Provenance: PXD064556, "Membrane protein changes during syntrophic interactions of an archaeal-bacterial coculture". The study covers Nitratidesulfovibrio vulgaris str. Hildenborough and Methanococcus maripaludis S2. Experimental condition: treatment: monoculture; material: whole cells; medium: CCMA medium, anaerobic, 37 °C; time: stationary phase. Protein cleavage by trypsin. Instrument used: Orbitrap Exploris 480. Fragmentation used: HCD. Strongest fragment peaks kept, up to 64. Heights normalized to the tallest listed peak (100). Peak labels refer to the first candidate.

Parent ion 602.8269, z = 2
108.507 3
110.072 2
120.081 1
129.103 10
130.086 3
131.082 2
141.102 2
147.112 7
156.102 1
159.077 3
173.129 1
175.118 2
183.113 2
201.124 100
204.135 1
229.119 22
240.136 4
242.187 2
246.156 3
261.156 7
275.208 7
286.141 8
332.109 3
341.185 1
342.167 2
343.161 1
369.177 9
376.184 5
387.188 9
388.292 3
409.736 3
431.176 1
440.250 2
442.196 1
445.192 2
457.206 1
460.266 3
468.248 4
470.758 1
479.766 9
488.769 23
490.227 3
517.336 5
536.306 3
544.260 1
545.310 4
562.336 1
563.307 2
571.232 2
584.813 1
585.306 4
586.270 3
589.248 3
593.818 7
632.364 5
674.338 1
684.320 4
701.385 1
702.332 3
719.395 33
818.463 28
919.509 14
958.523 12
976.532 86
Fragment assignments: y1 +K = 147.112, y2 +K = 275.208, y3 +I = 388.292, y4 +E = 517.336, y5 +D = 632.364, y6 +S = 719.395, y7 +V = 818.463, y7^2 = 409.736, y8 +T = 919.509, y9 +G = 976.532, y9^2 = 488.769, y10^2 +I = 545.310, b2 +DI = 229.119, b3 +G = 286.141, b4 +T = 387.188, y1-18 = 129.103, y1-17 = 130.086, y6-18 = 701.385, y9-18 = 958.523, y9-18^2 = 479.766, y10-18^2 = 536.306, b4-18 = 369.177, b5-18 = 468.248, a2 = 201.124, parent-18^2 = 593.818, GT-28 internal = 131.082, GT internal = 159.077, IK internal = 242.187, SDE internal = 332.109, VSDE internal = 431.176, SDEI internal = 445.192
Peptide candidates: {"DIGTVSDEIKK": "99%"}
Error: +3.8 ppm; Explained intensity: 85%; Protein: UPF0210 protein MMP1427 (MMP1427, Q6LXC5); Protein's organism: Methanococcus maripaludis; Precursor neutral mass: 1203.639 Da